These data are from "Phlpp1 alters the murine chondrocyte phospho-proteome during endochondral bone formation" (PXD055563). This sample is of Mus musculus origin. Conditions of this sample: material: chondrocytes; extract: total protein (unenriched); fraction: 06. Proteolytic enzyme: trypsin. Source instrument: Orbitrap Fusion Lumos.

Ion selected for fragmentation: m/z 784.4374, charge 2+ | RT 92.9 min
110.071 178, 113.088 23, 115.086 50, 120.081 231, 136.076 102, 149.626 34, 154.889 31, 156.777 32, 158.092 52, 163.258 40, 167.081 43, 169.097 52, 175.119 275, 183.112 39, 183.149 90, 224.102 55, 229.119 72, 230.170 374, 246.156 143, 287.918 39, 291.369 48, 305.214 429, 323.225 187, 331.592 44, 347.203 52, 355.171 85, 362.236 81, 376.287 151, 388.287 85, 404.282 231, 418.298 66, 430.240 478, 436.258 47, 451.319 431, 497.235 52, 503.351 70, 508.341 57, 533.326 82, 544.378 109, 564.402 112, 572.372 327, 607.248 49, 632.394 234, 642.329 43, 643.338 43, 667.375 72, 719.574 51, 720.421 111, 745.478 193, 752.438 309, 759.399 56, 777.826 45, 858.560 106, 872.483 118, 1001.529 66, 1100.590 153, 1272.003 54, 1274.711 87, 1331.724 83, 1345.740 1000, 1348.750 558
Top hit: [TMTpro]-VVEILTDM[Oxidation]TAR, confident
PTMs: a TMTpro tag on the N-terminus and oxidation on M8
Elemental formula: C61[13C]7H119N15[15N]2O22S
Theoretical neutral mass: 1566.8612 Da
Mass error: -0.6 ppm
Share of listed intensity explained: 36%
Bonds covered: 8 of 10
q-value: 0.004
From protein: Growth factor receptor-bound protein 10 (Grb10, Q60760)
Protein positions: 209-219
Taxon: Mus musculus
Neutral mass: 1566.860 Da
Order not fixed by the main ion series: T6-M8
Ion assignments:
110.071 178 = n/a, 113.088 23 = n/a, 115.086 50 = n/a, 120.081 231 = n/a, 136.076 102 = n/a, 149.626 34 = n/a, 154.889 31 = n/a, 156.777 32 = n/a, 158.092 52 = y(1)-NH3+, 163.258 40 = n/a, 167.081 43 = n/a, 169.097 52 = n/a, 175.119 275 = y(1)+, 183.112 39 = n/a, 183.149 90 = n/a, 224.102 55 = n/a, 229.119 72 = n/a, 230.170 374 = n/a, 246.156 143 = y(2)+, 287.918 39 = n/a, 291.369 48 = n/a, 305.214 429 = intact tag, 323.225 187 = n/a, 331.592 44 = n/a, 347.203 52 = y(3)+, 355.171 85 = n/a, 362.236 81 = n/a, 376.287 151 = a(1)+, 388.287 85 = n/a, 404.282 231 = b(1)+, 418.298 66 = n/a, 430.240 478 = y(4)-CH4SO+, 436.258 47 = n/a, 451.319 431 = n/a, 497.235 52 = n/a, 503.351 70 = b(2)+, 508.341 57 = n/a, 533.326 82 = n/a, 544.378 109 = n/a, 564.402 112 = n/a, 572.372 327 = n/a, 607.248 49 = n/a, 632.394 234 = b(3)+, 642.329 43 = n/a, 643.338 43 = n/a, 667.375 72 = n/a, 719.574 51 = n/a, 720.421 111 = n/a, 745.478 193 = b(4)+, 752.438 309 = precursor-CH4SO++, 759.399 56 = y(7)-CH4SO+, 777.826 45 = n/a, 858.560 106 = b(5)+, 872.483 118 = y(8)-CH4SO+, 1001.529 66 = y(9)-CH4SO+, 1100.590 153 = y(10)-CH4SO+, 1272.003 54 = n/a, 1274.711 87 = n/a, 1331.724 83 = n/a, 1345.740 1000 = n/a, 1348.750 558 = n/a